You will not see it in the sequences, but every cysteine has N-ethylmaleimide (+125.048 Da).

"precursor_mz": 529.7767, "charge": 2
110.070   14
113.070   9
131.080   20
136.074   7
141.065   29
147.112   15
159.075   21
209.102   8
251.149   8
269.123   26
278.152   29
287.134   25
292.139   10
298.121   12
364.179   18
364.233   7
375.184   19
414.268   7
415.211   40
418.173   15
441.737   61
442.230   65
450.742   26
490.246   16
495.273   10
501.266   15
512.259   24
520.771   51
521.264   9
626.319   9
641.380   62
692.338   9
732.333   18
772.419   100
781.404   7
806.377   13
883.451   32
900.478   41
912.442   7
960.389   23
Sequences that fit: {"GTQMILHMK": "very strong, 99%"}
PTMs: none; Molecular formula: C45H79N13O12S2; Calculated mass: 1057.5413 Da; Share of listed intensity explained: 72%; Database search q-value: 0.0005; Neutral mass: 1057.539 Da
Matched peaks:
110.070   14 imm(H)
113.070   9 ?
131.080   20 a2+
136.074   7 ?
141.065   29 b2-H2O+
147.112   15 y1+
159.075   21 b2+
209.102   8 ?
251.149   8 internal-LH
269.123   26 b3-H2O+
278.152   29 y2+
287.134   25 b3+
292.139   10 ?
298.121   12 ?
364.179   18 ?
364.233   7 internal-ILH
375.184   19 ?
414.268   7 ?
415.211   40 y3+
418.173   15 b4+
441.737   61 ?
442.230   65 y7-NH3++
450.742   26 y7++
490.246   16 ?
495.273   10 internal-MILH
501.266   15 y8++
512.259   24 ?
520.771   51 prec-H2O++
521.264   9 prec-NH3++
626.319   9 ?
641.380   62 y5+
692.338   9 ?
732.333   18 ?
772.419   100 y6+
781.404   7 b7+
806.377   13 ?
883.451   32 y7-NH3+
900.478   41 y7+
912.442   7 b8+
960.389   23 ?

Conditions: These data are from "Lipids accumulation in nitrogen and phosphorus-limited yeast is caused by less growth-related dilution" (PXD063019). The study's record names Yarrowia lipolytica and Rhodotorula toruloides. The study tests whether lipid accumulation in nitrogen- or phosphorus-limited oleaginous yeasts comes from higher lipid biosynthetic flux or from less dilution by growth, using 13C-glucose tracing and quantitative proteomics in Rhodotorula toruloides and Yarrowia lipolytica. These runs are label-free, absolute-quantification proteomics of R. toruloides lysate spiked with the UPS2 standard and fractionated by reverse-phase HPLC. Experimental condition: strain: IFO0880; material: cells; method: label-free data-dependent acquisition, Orbitrap Fusion Lumos. The digest was prepared with trypsin. Dissociation method: HCD.